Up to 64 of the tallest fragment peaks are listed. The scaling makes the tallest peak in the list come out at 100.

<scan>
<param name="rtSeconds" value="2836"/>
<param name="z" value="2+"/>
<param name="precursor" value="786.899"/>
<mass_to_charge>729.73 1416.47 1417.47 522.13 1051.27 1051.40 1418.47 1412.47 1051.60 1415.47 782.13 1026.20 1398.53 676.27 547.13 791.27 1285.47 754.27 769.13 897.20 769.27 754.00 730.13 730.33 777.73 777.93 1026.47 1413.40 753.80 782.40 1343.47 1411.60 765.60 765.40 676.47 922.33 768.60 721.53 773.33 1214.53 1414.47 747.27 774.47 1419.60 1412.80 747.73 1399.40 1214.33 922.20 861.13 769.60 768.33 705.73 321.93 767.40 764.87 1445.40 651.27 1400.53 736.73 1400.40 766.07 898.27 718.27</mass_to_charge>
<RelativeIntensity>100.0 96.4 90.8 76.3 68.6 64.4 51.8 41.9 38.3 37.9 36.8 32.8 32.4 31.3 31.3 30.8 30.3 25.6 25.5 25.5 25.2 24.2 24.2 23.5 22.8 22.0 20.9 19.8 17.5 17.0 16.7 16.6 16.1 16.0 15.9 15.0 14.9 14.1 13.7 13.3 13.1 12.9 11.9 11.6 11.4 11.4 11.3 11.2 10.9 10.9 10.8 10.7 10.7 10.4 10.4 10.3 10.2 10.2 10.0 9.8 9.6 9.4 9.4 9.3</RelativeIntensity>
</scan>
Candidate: [TMTpro]-K[Glutaryl]EDMEYALR
Reliability: 90%
Could also be: -
Mods: a TMTpro tag on the N-terminus and glutarylation on K1 | Chemical formula: C62[13C]7H110N14[15N]2O23S | Matched intensity: 31% | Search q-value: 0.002 | Order not shown by the fragments: none
Peaks accounted for: 522.13 y4, 547.13 b1, 651.27 y5, 676.27 b2, 773.33 b3-H2O, 777.73 parent-H2O++, 782.13 y6, 791.27 b3, 897.20 y7, 898.27 y7 iso1, 922.33 b4, 1026.20 y8, 1051.27 b5, 1214.53 b6, 1285.47 b7, 1398.53 b8, 1399.40 b8 iso1

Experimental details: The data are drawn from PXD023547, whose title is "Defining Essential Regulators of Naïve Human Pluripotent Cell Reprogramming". Material from Homo sapiens was analysed. The sample: material: pluripotent stem cell chromatin; extract: anti-PCGF3+5 chromatin immunoprecipitation (RIME). Protein cleavage by trypsin. MS instrument: Orbitrap Fusion Lumos | fragmentation: CID. The fragment scans are low resolution (about ±0.5 m/z).